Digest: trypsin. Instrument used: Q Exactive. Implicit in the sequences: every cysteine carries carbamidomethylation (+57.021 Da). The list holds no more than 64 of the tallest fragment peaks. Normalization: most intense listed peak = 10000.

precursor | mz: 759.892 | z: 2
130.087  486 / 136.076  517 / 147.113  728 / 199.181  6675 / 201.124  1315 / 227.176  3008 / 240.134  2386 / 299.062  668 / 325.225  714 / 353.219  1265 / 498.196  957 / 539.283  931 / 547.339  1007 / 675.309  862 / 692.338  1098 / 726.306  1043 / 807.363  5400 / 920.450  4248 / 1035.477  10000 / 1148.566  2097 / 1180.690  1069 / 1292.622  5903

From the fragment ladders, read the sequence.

Charge 2+ and m/z 759.892 put the neutral mass of the precursor at 1517.769 Da.

y series | from C-terminus | start H2O + H+ (19.018):
y1 147.113: +128.095 = K
y? 539.283: +392.170 = a gap, not read here
y? 692.338: +153.055 = H(+15.99)
y? 807.363: +115.025 = D
y? 920.450: +113.087 = L/I
y? 1035.477: +115.027 = D
y? 1148.566: +113.089 = L/I
y? 1292.622: +144.056 = perhaps G + S (order unknown)
Remaining mass between the last y ion and MH+: 226.15 = possibly L/I + L/I

Partial sequence: <gap 226.15><gap 144.056>LDLDH[+15.9949]<gap 392.170>K. L is written for L/I.

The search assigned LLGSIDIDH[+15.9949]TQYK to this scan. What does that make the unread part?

LL weighs 226.168, for the gap of 226.15.
GS weighs 144.053, for the gap of 144.056.
TQY weighs 392.170, for the gap of 392.170.
Peptide mass: 1517.773 Da (calculated).

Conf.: fairly confident
Fragment matches: y1-17 at 130.087, imm(Y) at 136.076, y1 at 147.113, a2 at 199.181, SI internal at 201.124, b2 at 227.176, b4-18 at 353.219, DH[+15.9949]TQ internal at 498.196, y4 at 539.283, y5-17 at 675.309, y5 at 692.338, y6 at 807.363, y7 at 920.450, y8 at 1035.477, y9 at 1148.566, y11 at 1292.622